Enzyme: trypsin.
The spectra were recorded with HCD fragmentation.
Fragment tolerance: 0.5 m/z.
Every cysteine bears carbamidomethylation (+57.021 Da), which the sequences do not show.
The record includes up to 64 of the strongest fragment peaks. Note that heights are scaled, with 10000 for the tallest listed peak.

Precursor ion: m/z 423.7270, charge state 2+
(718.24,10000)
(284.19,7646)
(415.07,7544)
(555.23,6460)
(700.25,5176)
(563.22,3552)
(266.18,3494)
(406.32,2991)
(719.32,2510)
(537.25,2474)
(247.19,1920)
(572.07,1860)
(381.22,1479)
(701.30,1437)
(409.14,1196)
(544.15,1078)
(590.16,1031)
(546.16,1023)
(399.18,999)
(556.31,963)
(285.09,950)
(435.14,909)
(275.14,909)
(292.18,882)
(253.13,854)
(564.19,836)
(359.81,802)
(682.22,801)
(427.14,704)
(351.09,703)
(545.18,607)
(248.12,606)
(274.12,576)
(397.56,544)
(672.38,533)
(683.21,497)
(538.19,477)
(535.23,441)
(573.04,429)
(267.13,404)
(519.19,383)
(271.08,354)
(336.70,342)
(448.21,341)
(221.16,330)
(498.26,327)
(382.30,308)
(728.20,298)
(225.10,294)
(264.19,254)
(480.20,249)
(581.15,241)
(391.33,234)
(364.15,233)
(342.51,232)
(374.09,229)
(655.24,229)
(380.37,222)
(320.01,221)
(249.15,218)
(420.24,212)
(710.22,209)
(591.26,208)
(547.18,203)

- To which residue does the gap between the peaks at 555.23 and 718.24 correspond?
  Between the peaks lies a gap of 163.01, matching tyrosine (Y), for which the residue mass is 163.06.

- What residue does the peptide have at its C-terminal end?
  Lysine, K.

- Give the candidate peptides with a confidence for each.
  {"KYGVDHK": "secure"}

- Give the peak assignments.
  - 284.19: y2
- 399.18: y3
- 498.26: y4
- 555.23: y5
- 718.24: y6
- 359.81: y6++
- 292.18: b2
- 448.21: b4
- 563.22: b5
- 700.25: b6
- 266.18: y2-H2O
- 381.22: y3-H2O
- 480.20: y4-H2O
- 537.25: y5-H2O
- 274.12: b2-H2O
- 275.14: b2-NH3
- 546.16: b5-NH3
- 682.22: b6-H2O
- 264.19: a2
- 420.24: a4
- 535.23: a5
- 415.07: precursor-H2O++
- 382.30: y3-H2O isotope
- 547.18: b5-NH3 isotope
- 556.31: y5 isotope
- 564.19: b5 isotope
- 719.32: y6 isotope

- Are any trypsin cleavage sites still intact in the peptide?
  The chain stayed uncut after K1, which makes 1.

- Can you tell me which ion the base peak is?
  Identity of m/z 718.24: y6 - the last 6 residues (YGVDHK), charge 1+.

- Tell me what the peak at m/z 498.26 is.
  The peak at m/z 498.26 is assigned to y4, which represents the last 4 residues (VDHK), charge 1+.

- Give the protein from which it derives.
  NADH dehydrogenase-like protein YjlD (yjlD, P80861), residues 183 to 189.